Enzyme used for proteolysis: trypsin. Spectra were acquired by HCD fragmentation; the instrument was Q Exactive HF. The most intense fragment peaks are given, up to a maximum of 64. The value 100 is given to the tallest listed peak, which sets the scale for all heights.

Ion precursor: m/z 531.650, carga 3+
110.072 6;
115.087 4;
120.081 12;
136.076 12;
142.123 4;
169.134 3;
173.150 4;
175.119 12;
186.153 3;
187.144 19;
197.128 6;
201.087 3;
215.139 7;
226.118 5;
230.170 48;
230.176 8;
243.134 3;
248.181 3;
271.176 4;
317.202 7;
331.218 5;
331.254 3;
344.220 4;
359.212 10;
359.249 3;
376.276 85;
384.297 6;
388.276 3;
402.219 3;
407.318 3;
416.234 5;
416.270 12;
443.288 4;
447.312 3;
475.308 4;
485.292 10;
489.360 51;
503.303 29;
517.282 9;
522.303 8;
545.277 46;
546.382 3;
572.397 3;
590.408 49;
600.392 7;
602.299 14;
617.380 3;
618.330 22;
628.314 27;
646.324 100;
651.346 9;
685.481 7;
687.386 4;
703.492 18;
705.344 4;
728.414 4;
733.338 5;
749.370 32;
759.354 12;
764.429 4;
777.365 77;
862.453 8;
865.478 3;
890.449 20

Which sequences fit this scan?
(+229.16)-EGETMILTLK(+229.16), probability 0.99

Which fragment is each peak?
b4 646.32, y1 376.28, b5 777.37, y2 489.36, y3 590.41, intact tag 230.17, b3 545.28, a5 749.37, b4-H2O 628.31, a4 618.33, b6 890.45, internal LT-CO 187.14, y4 703.49, b5-H2O 759.35, b1 359.21, a3 517.28, a6 862.45, internal LT 215.14, y4-H2O 685.48, internal LT-H2O 197.13, b2 416.23, a1 331.22, y1-NH3 359.25, y3-H2O 572.40

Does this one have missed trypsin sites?
Missed cleavages: none.

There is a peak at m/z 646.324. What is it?
The annotation at m/z 646.324 is b4, which stands for the first 4 residues (EGET), charge 1+.

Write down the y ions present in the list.
y1, y2, y3 and y4.